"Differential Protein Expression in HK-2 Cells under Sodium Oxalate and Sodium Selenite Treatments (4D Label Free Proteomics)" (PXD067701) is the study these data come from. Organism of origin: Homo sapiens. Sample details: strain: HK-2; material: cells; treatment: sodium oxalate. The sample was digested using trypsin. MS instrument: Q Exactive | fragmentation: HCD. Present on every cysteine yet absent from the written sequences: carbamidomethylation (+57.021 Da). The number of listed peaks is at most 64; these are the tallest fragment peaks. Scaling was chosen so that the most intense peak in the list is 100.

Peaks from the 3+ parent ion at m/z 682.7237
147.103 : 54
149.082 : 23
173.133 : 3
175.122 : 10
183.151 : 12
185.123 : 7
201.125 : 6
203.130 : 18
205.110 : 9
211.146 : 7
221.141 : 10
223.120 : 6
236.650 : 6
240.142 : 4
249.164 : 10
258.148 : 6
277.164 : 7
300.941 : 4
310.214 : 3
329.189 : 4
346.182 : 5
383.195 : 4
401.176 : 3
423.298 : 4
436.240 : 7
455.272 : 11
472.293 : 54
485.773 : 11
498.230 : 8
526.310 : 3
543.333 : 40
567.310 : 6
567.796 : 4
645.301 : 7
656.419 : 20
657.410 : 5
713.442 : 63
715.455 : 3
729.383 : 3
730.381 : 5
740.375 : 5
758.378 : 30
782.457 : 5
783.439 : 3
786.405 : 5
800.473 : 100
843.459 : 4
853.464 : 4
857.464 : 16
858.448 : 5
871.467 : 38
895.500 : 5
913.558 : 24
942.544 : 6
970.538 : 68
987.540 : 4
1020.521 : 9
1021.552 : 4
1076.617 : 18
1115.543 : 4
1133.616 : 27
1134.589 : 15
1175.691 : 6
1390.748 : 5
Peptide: LPPSTDFIVYLSGLAPSIR
Confidence: very high, 99%
Molecular formula: C96H152N22O27 | Monoisotopic mass: 2045.1197 Da | Share of listed intensity explained: 64% | Backbone bonds with an ion: 11 of 18 | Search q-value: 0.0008 | Taxon: Homo sapiens | Neutral mass: 2045.149 Da | Cleavage: one end was not made by the enzyme | Residues the ladder does not order: L1-P2, P3-F7, P16-I18
Peak annotations:
147.103 : 54 = ?
149.082 : 23 = ?
173.133 : 3 = int(LS-28)
175.122 : 10 = y1
183.151 : 12 = a2
185.123 : 7 = ?
201.125 : 6 = int(LS)
203.130 : 18 = ?
205.110 : 9 = ?
211.146 : 7 = b2
221.141 : 10 = ?
223.120 : 6 = ?
236.650 : 6 = y4^2+
240.142 : 4 = ?
249.164 : 10 = ?
258.148 : 6 = int(LSG)
277.164 : 7 = ?
300.941 : 4 = ?
310.214 : 3 = ?
329.189 : 4 = ?
346.182 : 5 = ?
383.195 : 4 = int(PPST)
401.176 : 3 = ?
423.298 : 4 = ?
436.240 : 7 = ?
455.272 : 11 = y4-17
472.293 : 54 = y4
485.773 : 11 = ?
498.230 : 8 = ?
526.310 : 3 = y5-17
543.333 : 40 = y5
567.310 : 6 = ?
567.796 : 4 = ?
645.301 : 7 = ?
656.419 : 20 = y6
657.410 : 5 = ?
713.442 : 63 = y7
715.455 : 3 = ?
729.383 : 3 = ?
730.381 : 5 = a7
740.375 : 5 = b7-18
758.378 : 30 = b7
782.457 : 5 = y8-18
783.439 : 3 = y8-17
786.405 : 5 = ?
800.473 : 100 = y8
843.459 : 4 = ?
853.464 : 4 = b8-18
857.464 : 16 = ?
858.448 : 5 = ?
871.467 : 38 = b8
895.500 : 5 = ?
913.558 : 24 = y9
942.544 : 6 = a9
970.538 : 68 = b9
987.540 : 4 = ?
1020.521 : 9 = ?
1021.552 : 4 = ?
1076.617 : 18 = y10
1115.543 : 4 = ?
1133.616 : 27 = ?
1134.589 : 15 = ?
1175.691 : 6 = y11
1390.748 : 5 = b13